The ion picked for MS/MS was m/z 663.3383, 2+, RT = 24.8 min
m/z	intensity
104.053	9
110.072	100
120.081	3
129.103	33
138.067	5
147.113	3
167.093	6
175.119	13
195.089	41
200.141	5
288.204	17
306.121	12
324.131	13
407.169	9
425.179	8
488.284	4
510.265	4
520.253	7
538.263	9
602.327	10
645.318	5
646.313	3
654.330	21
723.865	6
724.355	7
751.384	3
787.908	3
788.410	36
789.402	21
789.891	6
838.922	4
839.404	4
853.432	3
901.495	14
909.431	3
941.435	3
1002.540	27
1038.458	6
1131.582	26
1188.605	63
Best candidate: HGETIWNAELR (confident)
Elemental formula: C58H88N18O18
Explained intensity: 78%
Bond coverage: 10 of 10
Source protein: Histidine phosphatase superfamily (Branch 1) (SAMN02745219_00365, A0A1M6BA89)
Residues the ladder does not order: none
Peak identities: immonium H 110.072 | y(10) 1188.605 | b(2) 195.089 | y(6) 788.410 | y(8) 1002.540 | y(9) 1131.582 | prec-H2O^2 654.330 | y(2) 288.204 | y(7) 901.495 | b(3) 324.131 | y(1) 175.119 | b(3)-H2O 306.121 | y(5) 602.327 | b(5) 538.263 | b(4)-H2O 407.169 | b(4) 425.179 | b(5)-H2O 520.253 | b(9) 1038.458 | a(2) 167.093 | a(5) 510.265 | y(4) 488.284 | b(8) 909.431

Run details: The sample analysed here came from Desulfofundulus sp. TPOSR. The sample: strain: TPOSR (DSM 110707); genome: GCF_011393055.1; material: cells; treatment: lactate (20 mM) as electron donor; time: mid-exponential phase. enzyme=trypsin. Instrument: Orbitrap Exploris 480; fragmentation: HCD.